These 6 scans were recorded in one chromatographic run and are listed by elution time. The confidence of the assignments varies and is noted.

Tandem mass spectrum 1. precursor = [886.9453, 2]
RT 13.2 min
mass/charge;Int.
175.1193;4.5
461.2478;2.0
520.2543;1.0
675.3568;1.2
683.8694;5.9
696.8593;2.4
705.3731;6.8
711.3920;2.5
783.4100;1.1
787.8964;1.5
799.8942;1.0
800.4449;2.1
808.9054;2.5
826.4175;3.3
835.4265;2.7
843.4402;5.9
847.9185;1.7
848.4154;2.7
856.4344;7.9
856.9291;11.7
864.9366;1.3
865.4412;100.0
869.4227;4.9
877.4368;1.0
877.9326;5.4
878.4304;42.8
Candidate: FTDRENAGK[+43.0058]HLSAGAR (prob. 30%) or anything else (prob. 70%)
Precursor neutral mass: 1771.876 Da
What each peak is: y1+ = 175.12, y5+ = 461.25, b4+ = 520.25, y13-NH3++ = 696.86, y13++ = 705.37, y7+ = 711.39, b15++ = 799.89, prec-H2O++ = 877.93, prec-NH3++ = 878.43

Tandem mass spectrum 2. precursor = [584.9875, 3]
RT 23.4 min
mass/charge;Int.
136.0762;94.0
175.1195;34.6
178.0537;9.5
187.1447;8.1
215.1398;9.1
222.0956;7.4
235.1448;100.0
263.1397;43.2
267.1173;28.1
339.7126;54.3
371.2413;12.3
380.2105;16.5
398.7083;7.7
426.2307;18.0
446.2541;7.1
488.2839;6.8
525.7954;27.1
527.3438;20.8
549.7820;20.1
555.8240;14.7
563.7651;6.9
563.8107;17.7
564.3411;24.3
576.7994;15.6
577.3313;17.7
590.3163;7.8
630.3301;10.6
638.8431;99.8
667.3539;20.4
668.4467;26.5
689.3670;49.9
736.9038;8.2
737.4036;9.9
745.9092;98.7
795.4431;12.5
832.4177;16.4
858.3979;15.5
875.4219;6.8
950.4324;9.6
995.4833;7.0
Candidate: YVITPEHLTGDRPVR (prob. 99%)
Modifications: none
Monoisotopic mass: 1751.9319 Da
Mass error: +5.0 ppm
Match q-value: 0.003
Organism: Candidatus Nitrospira
Precursor neutral mass: 1751.941 Da
Residues the ladder does not order: H7-D11, P13-V14
What each peak is: immonium Y = 136.08, y1+ = 175.12, int IT-CO = 187.14, int IT = 215.14, a2+ = 235.14, b2+ = 263.14, y3+ = 371.24, y9++ = 525.80, y4+ = 527.34, y10++ = 590.32, y11-NH3++ = 630.33, y11++ = 638.84, y12++ = 689.37, y13-H2O++ = 736.90, y13-H2O++ iso1 = 737.40, y13++ = 745.91, y14++ = 795.44

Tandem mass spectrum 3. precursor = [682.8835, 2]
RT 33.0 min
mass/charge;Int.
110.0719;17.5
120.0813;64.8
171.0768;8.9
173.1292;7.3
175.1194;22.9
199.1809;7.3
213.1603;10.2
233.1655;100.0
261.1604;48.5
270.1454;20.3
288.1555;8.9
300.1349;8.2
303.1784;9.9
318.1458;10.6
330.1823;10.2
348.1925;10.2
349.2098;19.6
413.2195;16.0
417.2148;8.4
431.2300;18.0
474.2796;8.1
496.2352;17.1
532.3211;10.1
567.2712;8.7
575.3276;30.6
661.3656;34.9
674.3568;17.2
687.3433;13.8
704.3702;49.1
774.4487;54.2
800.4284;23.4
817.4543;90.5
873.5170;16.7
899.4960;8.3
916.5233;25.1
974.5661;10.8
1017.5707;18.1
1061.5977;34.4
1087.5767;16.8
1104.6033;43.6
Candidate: LFSTVIETK[+43.0058]QR (prob. 90%)
Modifications: carbamylation on K9
Monoisotopic mass: 1363.7460 Da
Mass error: +4.7 ppm
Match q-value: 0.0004
Organism: Candidatus Nitrospira
Precursor neutral mass: 1363.752 Da
Residues the ladder does not order: L1-F2
What each peak is: immonium F = 120.08, y1+ = 175.12, int VI = 213.16, a2+ = 233.17, b2+ = 261.16, int STV-H2O = 270.15, int STV = 288.16, y2+ = 303.18, b3-H2O+ = 330.18, b3+ = 348.19, b4-H2O+ = 431.23, y3+ = 474.28, y4+ = 575.33, y5-NH3+ = 687.34, y5+ = 704.37, y6-NH3+ = 800.43, y6+ = 817.45, y7-NH3+ = 899.50, y7+ = 916.52, y8+ = 1017.57, y9-NH3+ = 1087.58, y9+ = 1104.60

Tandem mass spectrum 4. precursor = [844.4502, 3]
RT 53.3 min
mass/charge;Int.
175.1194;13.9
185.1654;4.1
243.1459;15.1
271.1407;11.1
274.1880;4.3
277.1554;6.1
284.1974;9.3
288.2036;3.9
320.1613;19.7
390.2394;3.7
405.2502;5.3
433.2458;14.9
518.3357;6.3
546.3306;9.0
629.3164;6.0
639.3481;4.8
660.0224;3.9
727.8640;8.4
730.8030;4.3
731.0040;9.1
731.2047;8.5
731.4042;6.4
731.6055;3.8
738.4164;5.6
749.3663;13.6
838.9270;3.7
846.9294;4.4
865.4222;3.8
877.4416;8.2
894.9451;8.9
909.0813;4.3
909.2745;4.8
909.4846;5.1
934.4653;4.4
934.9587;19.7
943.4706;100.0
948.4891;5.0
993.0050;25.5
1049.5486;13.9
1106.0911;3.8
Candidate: GVYLLVPPNYQAQAWLEEQRR isolated at M+1 (prob. 90%)
Modifications: none
Monoisotopic mass: 2529.3128 Da
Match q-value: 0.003
Organism: Candidatus Nitrospira
Precursor neutral mass: 2530.329 Da (M+1 peak)
Residues the ladder does not order: G1-Y3, P8-R20
What each peak is: y1+ = 175.12, int AQA = 271.14, int YL = 277.16, b3+ = 320.16, int YLL = 390.24, a4+ = 405.25, b4+ = 433.25, a5+ = 518.34, b5+ = 546.33, y14++ = 894.95, y15-H2O++ = 934.47, y15-NH3++ = 934.96, y15++ = 943.47, y16++ = 993.01, y17++ = 1049.55, y18++ = 1106.09

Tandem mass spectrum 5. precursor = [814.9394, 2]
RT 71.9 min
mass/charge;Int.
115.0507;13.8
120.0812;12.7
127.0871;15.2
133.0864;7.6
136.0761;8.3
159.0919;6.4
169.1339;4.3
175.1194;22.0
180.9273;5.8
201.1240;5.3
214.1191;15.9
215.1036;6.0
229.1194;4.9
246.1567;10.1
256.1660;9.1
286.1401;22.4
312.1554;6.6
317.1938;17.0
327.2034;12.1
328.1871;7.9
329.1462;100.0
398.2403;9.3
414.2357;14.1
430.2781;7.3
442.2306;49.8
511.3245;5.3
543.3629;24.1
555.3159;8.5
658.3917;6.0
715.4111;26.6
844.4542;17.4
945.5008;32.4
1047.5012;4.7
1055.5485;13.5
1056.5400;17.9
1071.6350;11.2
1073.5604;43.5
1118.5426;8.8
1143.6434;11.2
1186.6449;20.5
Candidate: [+43.0058]-VIAAIALAYEVHC[+57.0215]R (prob. 40%) or anything else (prob. 60%)
Precursor neutral mass: 1627.864 Da
What each peak is: immonium Y = 136.08, y1+ = 175.12, b2+ = 256.17, b3+ = 327.20, b4+ = 398.24, b5+ = 511.32, y8+ = 1047.50, y9+ = 1118.54

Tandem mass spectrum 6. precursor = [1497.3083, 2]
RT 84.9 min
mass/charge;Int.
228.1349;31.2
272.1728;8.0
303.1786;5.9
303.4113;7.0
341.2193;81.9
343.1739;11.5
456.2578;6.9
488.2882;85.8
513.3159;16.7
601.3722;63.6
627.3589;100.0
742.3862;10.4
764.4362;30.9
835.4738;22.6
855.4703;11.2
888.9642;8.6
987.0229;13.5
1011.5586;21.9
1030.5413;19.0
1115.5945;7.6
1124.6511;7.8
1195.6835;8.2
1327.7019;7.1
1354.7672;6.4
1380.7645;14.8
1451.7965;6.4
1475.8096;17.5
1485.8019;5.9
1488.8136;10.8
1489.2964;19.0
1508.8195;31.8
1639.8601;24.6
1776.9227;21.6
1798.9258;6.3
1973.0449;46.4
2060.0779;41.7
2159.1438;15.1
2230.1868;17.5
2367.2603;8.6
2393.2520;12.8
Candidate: [+43.0058]-AILFLYAVSPVHMGAGQAIGVIDNPIQR (prob. 85%) or anything else (prob. 15%)
Modifications: carbamylation on the N-terminus
Monoisotopic mass: 2992.5957 Da
Mass error: +2.1 ppm
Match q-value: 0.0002
Organism: Candidatus Nitrospira
Precursor neutral mass: 2992.602 Da
Residues the ladder does not order: A1-I2, P10-V11, G16-Q17, G20-V21, P25-I26, Q27-R28
What each peak is: b2+ = 228.13, y2+ = 303.18, b3+ = 341.22, b4+ = 488.29, y4+ = 513.32, b5+ = 601.37, y5+ = 627.36, y6+ = 742.39, b6+ = 764.44, b7+ = 835.47, y7+ = 855.47, y17++ = 888.96, y19++ = 987.02, y9+ = 1011.56, y20++ = 1030.54, y22++ = 1115.59, y10+ = 1124.65, y11+ = 1195.68, b12+ = 1354.77, y13+ = 1380.76, y14+ = 1451.80, b13+ = 1485.80, y15+ = 1508.82, y16+ = 1639.86, y17+ = 1776.92, b17+ = 1798.93, y19+ = 1973.04, y20+ = 2060.08, y21+ = 2159.14, y22+ = 2230.19, b23+ = 2367.26, y23+ = 2393.25

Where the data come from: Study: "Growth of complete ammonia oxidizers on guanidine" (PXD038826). organism=Candidatus Nitrospira inopinata. Protein cleavage by trypsin. Fragment spectra were generated by HCD and measured on Q Exactive HF.